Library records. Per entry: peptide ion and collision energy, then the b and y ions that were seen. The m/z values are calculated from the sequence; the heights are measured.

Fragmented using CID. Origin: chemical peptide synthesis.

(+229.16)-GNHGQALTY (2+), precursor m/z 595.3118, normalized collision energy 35
283.1288 / 5 [y2]
298.1611 / 1 [b4 2+]
362.1904 / 27 [b5 2+]
396.2129 / 1 [y3]
397.7090 / 100 [b6 2+]
401.2346 / 2 [b2]
454.2510 / 78 [b7 2+]
504.7748 / 60 [b8 2+]
538.2935 / 10 [b3]
652.3301 / 2 [y6]
723.3735 / 9 [b5]
789.3890 / 1 [y7]
794.4106 / 8 [b6]
907.4948 / 9 [b7]

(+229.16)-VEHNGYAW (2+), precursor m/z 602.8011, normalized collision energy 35
205.0972 / 2 [y1]
276.1343 / 5 [y2]
355.1952 / 6 [b4 2+]
383.7059 / 25 [b5 2+]
458.2812 / 3 [b2]
465.2375 / 61 [b6 2+]
500.7561 / 100 [b7 2+]
595.3401 / 8 [b3]
709.3831 / 4 [b4]
766.4045 / 4 [b5]
929.4678 / 9 [b6]
1000.5049 / 3 [b7]

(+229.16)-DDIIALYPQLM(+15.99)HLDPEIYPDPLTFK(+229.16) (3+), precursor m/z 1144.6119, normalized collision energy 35
345.1971 / 2 [b1]
376.2757 / 4 [y1]
460.2241 / 16 [b2]
523.3442 / 4 [y2]
573.3082 / 10 [b3]
605.3395 / 2 [y8 2+]
624.3918 / 7 [y3]
686.3922 / 19 [b4]
737.4759 / 2 [y4]
757.4293 / 26 [b5]
774.9292 / 2 [y11 2+]
828.4369 / 15 [b12 2+]
834.5287 / 100 [y5]
870.5134 / 52 [b6]
884.9789 / 11 [b13 2+]
942.4924 / 59 [b14 2+]
949.5556 / 4 [y6]
957.5142 / 9 [y14 2+]
991.0187 / 2 [b15 2+]
1031.0319 / 2 [y15 2+]
1033.5768 / 74 [b7]
1046.6084 / 54 [y7]
1055.5400 / 19 [b16 2+]
1087.5739 / 2 [y16 2+]
1112.0820 / 27 [b17 2+]
1193.6138 / 27 [b18 2+]
1200.1295 / 10 [y18 2+]
1209.6716 / 34 [y8]
1258.6881 / 6 [b9]
1281.6613 / 7 [y19 2+]
1299.6536 / 39 [b20 2+]
1322.7557 / 10 [y9]
1338.2032 / 2 [y20 2+]
1371.7721 / 8 [b10]
1373.7218 / 7 [y21 2+]
1404.7220 / 2 [b22 2+]
1430.2638 / 2 [y22 2+]
1451.7983 / 3 [y10]
1455.2458 / 10 [b23 2+]
1486.8059 / 7 [y23 2+]
1518.8075 / 8 [b11]
1528.7800 / 1 [b24 2+]
1544.3193 / 2 [y24 2+]
1548.8511 / 76 [y11]
1655.8665 / 1 [b12]
1663.8781 / 18 [y12]
1776.9622 / 4 [y13]
1883.9774 / 5 [b14]
1914.0210 / 2 [y14]

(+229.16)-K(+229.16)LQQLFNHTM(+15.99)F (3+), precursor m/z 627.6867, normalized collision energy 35
294.2177 / 5 [b1 2+]
313.1216 / 14 [y2]
350.7597 / 2 [b2 2+]
414.1693 / 16 [y3]
414.7890 / 12 [b3 2+]
478.8183 / 9 [b4 2+]
535.3604 / 19 [b5 2+]
551.2283 / 28 [y4]
587.4281 / 2 [b1]
591.2740 / 12 [y9 2+]
608.8945 / 21 [b6 2+]
665.9160 / 93 [b7 2+]
734.4454 / 100 [b8 2+]
784.9693 / 53 [b9 2+]
1330.8247 / 2 [b7]

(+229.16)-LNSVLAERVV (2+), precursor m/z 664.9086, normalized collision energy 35
343.2543 / 9 [b1]
373.2558 / 18 [y3]
457.2972 / 8 [b2]
502.2984 / 3 [y4]
544.3292 / 8 [b3]
556.8349 / 100 [b8 2+]
573.3355 / 6 [y5]
606.3691 / 29 [b9 2+]
643.3976 / 23 [b4]
686.4196 / 11 [y6]
756.4817 / 30 [b5]
785.4880 / 6 [y7]
827.5188 / 19 [b6]
872.5200 / 9 [y8]
956.5614 / 25 [b7]
986.5629 / 26 [y9]

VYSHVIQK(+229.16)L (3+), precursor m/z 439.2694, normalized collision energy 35
132.1019 / 4 [y1]
245.1835 / 1 [y2 2+]
263.1390 / 14 [b2]
293.6528 / 2 [b5 2+]
309.2128 / 9 [y3 2+]
350.1711 / 15 [b3]
365.7549 / 7 [y4 2+]
414.2242 / 27 [b7 2+]
415.2891 / 6 [y5 2+]
483.8185 / 4 [y6 2+]
487.2299 / 3 [b4]
489.3598 / 41 [y2]
527.3345 / 99 [y7 2+]
586.2984 / 8 [b5]
592.8531 / 100 [b8 2+]
608.8662 / 71 [y8 2+]
617.4184 / 16 [y3]
699.3824 / 9 [b6]
730.5024 / 2 [y4]
829.5709 / 1 [y5]

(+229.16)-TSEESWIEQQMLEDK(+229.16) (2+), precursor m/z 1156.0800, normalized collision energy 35
331.2179 / 5 [b1]
376.2757 / 100 [y1]
418.2499 / 13 [b2]
491.3027 / 41 [y2]
547.2925 / 31 [b3]
620.3453 / 41 [y3]
676.3351 / 92 [b4]
733.4293 / 46 [y4]
763.3671 / 59 [b5]
864.4698 / 54 [y5]
947.4587 / 5 [y13 2+]
949.4465 / 97 [b6]
992.5284 / 23 [y6]
1062.5305 / 100 [b7]
1120.5870 / 59 [y7]
1191.5731 / 85 [b8]
1249.6295 / 92 [y8]
1319.6317 / 31 [b9]
1362.7136 / 69 [y9]
1447.6903 / 41 [b10]
1548.7930 / 38 [y10]
1578.7307 / 31 [b11]
1635.8250 / 62 [y11]
1691.8148 / 33 [b12]
1764.8676 / 21 [y12]
1820.8574 / 23 [b13]
1893.9102 / 10 [y13]
1935.8844 / 95 [b14]
1980.9421 / 8 [y14]

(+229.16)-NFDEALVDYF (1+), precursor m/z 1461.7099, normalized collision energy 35
491.2816 / 2 [b2]
606.3085 / 24 [b3]
735.3511 / 18 [b4]
806.3882 / 28 [b5]
919.4723 / 45 [b6]
1018.5406 / 46 [b7]
1133.5676 / 100 [b8]
1296.6310 / 39 [b9]

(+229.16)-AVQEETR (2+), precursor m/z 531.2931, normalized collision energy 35
175.1190 / 10 [y1]
276.1666 / 83 [y2]
301.2073 / 9 [b1]
331.6588 / 2 [y5 2+]
400.2757 / 13 [b2]
405.2092 / 16 [y3]
657.3769 / 32 [b4]
662.3104 / 5 [y5]
761.3788 / 8 [y6]
786.4195 / 100 [b5]
887.4672 / 15 [b6]

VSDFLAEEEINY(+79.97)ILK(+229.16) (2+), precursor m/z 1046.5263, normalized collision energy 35
376.2757 / 42 [y1]
449.2031 / 2 [b4]
489.3598 / 20 [y2]
562.2871 / 4 [b5]
601.3252 / 2 [y7 2+]
602.4438 / 22 [y3]
633.3243 / 5 [b6]
665.8465 / 2 [y8 2+]
730.3678 / 3 [y9 2+]
762.3668 / 7 [b7]
765.8864 / 2 [y10 2+]
822.4283 / 9 [y11 2+]
845.4735 / 15 [y4]
891.4094 / 15 [b8]
895.9626 / 6 [y12 2+]
953.4761 / 6 [y13 2+]
959.5165 / 43 [y5]
996.9921 / 100 [y14 2+]
1020.4520 / 45 [b9]
1072.6005 / 17 [y6]
1133.5361 / 13 [b10]
1201.6431 / 14 [y7]
1247.5790 / 8 [b11]
1330.6857 / 8 [y8]
1459.7283 / 8 [y9]
1490.6086 / 11 [b12]
1530.7654 / 15 [y10]
1603.6927 / 13 [b13]
1643.8495 / 4 [y11]
1716.7769 / 22 [b14]